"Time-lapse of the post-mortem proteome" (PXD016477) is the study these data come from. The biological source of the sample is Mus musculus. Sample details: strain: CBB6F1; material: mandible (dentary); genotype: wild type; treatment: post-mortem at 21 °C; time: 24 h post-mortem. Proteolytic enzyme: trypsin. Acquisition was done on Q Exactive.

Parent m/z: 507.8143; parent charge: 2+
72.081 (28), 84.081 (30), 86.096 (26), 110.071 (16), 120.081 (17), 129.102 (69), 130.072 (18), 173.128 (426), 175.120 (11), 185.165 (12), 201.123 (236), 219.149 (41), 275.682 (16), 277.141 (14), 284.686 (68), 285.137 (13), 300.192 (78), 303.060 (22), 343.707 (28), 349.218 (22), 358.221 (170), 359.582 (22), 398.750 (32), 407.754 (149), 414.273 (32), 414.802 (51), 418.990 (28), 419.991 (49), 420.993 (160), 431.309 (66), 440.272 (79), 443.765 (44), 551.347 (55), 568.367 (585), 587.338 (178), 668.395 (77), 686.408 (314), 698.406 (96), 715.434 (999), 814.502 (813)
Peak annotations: 431.309 [y3 +RKK]; 568.367 [y4 +H]; 284.686 [y4(2+)]; 715.434 [y5 +F]; 358.221 [y5(2+)]; 814.502 [y6 +V]; 407.754 [y6(2+)]; 201.123 [b2 +SI]; 300.192 [b3 +V]; 129.102 [y1-18]; 551.347 [y4-17]; 698.406 [y5-17]; 173.128 [a2]; 72.081 [imm. V]; 84.081 [imm. K-17]; 86.096 [imm. L/I]; 110.071 [imm. H]; 120.081 [imm. F]
Proposed peptide: SIVFHRKK (very strong)
Elemental formula: C47H79N15O10
Monoisotopic mass: 1013.6134 Da
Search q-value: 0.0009
Residues whose order the peaks leave open: S1-I2, R6-K8